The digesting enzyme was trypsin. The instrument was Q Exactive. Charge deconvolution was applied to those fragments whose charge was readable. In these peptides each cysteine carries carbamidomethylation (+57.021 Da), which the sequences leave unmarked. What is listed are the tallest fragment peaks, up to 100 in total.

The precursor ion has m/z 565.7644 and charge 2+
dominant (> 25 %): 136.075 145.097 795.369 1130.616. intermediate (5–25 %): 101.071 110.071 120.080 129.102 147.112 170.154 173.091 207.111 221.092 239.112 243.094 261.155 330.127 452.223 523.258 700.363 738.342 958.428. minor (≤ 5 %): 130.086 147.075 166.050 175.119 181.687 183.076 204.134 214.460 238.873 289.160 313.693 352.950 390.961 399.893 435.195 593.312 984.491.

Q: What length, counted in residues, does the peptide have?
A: It contains 12 residues.

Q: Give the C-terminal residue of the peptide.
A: Arginine, written R.

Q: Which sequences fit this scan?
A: {"TAYGGGTAYGGR": "secure"}

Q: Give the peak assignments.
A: 175.119 -> y1 +R; 289.160 -> y3 +GG; 452.223 -> y4 +Y; 523.258 -> y5 +A; 738.342 -> y8 +GGT; 795.369 -> y9 +G; 958.428 -> y10 +Y; 173.091 -> b2 +TA; 435.195 -> y4-NH3; 145.097 -> a2; 221.092 -> int(YG); 136.075 -> imm Y

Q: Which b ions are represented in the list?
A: b2.